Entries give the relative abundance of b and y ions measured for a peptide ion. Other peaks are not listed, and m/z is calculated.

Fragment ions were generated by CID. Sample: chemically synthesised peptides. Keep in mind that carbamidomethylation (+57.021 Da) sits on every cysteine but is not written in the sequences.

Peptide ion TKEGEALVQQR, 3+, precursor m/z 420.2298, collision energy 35
175.119	3	y1
216.122	6	y3^2
230.150	23	b2
265.656	36	y4^2
303.178	19	y2
308.650	5	b6^2
322.198	14	y5^2
357.716	8	y6^2
359.193	1	b3
365.193	34	b7^2
414.727	7	b8^2
431.236	100	y3
450.749	2	y8^2
478.756	13	b9^2
515.270	10	y9^2
530.305	65	y4
542.785	8	b10^2
545.257	8	b5
579.317	5	y10^2
616.294	17	b6
643.389	5	y5
729.378	28	b7
828.446	5	b8

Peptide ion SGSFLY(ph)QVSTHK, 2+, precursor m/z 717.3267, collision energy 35
232.093	2	b3
284.172	5	y2
350.193	2	y6^2
379.161	5	b4
385.219	11	y3
471.708	4	y7^2
472.251	45	y4
492.245	9	b5
528.250	15	y8^2
571.320	23	y5
601.784	49	y9^2
644.274	2	b11^2
645.300	36	y10^2
673.811	10	y11^2
699.378	79	y6
735.275	5	b6
863.333	9	b7
942.408	100	y7
962.402	31	b8
1049.434	6	b9
1055.492	45	y8
1150.482	2	b10
1202.561	4	y9
1287.541	12	b11

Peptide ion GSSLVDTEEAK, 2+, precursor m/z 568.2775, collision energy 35
218.150	5	y2
232.093	2	b3
345.177	15	b4
346.659	3	y6^2
347.193	5	y3
396.193	2	y7^2
444.245	40	b5
476.235	8	y4
496.251	22	y9^2
539.767	5	y10^2
559.272	100	b6
577.283	11	y5
660.320	5	b7
692.310	96	y6
789.362	4	b8
791.378	87	y7
904.462	10	y8
918.405	6	b9
989.442	7	b10
991.494	8	y9

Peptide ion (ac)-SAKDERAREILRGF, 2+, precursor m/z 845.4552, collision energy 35
379.209	2	y3
444.209	3	b4
481.283	2	y8^2
492.293	4	y4
559.333	21	y9^2
573.251	3	b5
599.812	1	b10^2
605.377	18	y5
623.854	100	y10^2
656.354	3	b11^2
681.368	7	y11^2
729.353	4	b6
734.420	34	y6
745.415	10	y12^2
762.916	23	b13^2
780.934	4	y13^2
800.390	3	b7
890.521	2	y7
956.491	16	b8
961.558	7	y8
1085.533	3	b9
1117.659	4	y9
1198.617	1	b10
1246.702	3	y10
1311.702	2	b11

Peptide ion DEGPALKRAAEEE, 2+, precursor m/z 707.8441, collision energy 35
245.077	3	b2
277.103	1	y2
406.146	2	y3
434.238	1	b8^2
470.188	3	b5
473.254	2	y8^2
505.275	2	b10^2
508.772	2	y9^2
548.220	4	y5
557.299	19	y10^2
569.796	10	b11^2
583.272	4	b6
585.809	99	y11^2
634.318	19	b12^2
650.331	100	y12^2
832.416	25	y7
867.468	5	b8
938.505	3	b9
945.500	12	y8
1009.543	6	b10
1016.537	4	y9
1113.590	3	y10
1138.585	4	b11
1170.611	3	y11

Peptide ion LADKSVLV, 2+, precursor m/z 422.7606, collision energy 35
185.128	24	b2
231.170	16	y2
300.155	4	b3
364.221	34	b7^2
428.250	2	b4
515.282	2	b5
545.366	3	y5
614.351	26	b6
660.393	72	y6
727.435	100	b7
731.430	13	y7

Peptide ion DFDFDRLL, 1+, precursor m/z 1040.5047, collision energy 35
378.130	2	b3
401.287	19	y3
516.314	1	y4
663.382	65	y5
778.409	6	y6
796.326	19	b6
909.410	19	b7
925.478	100	y7

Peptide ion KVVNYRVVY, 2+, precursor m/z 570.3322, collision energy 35
182.081	3	y1
228.171	6	b2
281.150	3	y2
327.239	5	b3
380.727	5	b6^2
407.216	3	y6^2
430.261	13	b7^2
441.282	1	b4
479.795	92	b8^2
536.319	8	y4
604.345	2	b5
699.382	15	y5
760.446	5	b6
813.425	41	y6
859.515	10	b7
912.494	100	y7
958.583	6	b8
1011.562	54	y8